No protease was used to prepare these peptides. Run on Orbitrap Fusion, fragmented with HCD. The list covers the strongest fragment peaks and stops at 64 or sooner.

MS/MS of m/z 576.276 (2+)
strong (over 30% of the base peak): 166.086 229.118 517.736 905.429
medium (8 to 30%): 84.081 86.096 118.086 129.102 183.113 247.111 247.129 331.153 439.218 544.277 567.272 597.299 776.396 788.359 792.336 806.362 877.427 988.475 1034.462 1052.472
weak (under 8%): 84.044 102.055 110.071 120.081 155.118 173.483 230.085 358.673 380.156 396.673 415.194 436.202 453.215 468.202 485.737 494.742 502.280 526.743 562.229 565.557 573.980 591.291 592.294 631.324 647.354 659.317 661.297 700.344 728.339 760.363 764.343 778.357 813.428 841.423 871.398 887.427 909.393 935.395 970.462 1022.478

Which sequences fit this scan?
VM[Oxidation]EERMIEV [confident, 99%]

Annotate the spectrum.
b7: 905.429
b8^2: 517.736
y2-H2O: 229.118
b6: 792.336
b2-CH4SO: 183.113
b8: 1034.462
y2: 247.129
imm. L/I: 86.096
prec-CH4SO^2: 544.277
y8: 1052.472
y8-CH4SO: 988.475
y1: 118.086
prec-H2O^2: 567.272
y6: 776.396
b2: 247.111
a7: 877.427
b5-CH4SO: 597.299
b5^2: 331.153
b5: 661.297
b7^2: 453.215
a6: 764.343
b7-CH4SO: 841.423
y5: 647.354
imm. E: 102.055
b8-CH4SO: 970.462
b6^2: 396.673
internal EER: 415.194
imm. E-H2O: 84.044
b6-CH4SO: 728.339
internal M[Oxidation]EER: 562.229
y8-CH4SO^2: 494.742
y8^2: 526.743

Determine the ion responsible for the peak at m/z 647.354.
What appears at m/z 647.354 is y5, namely the last 5 residues (RMIEV), charge 1+.

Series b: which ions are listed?
b2, b5, b6, b7 and b8.

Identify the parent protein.
Ninein (NIN, Q8N4C6), residues 2035 to 2043.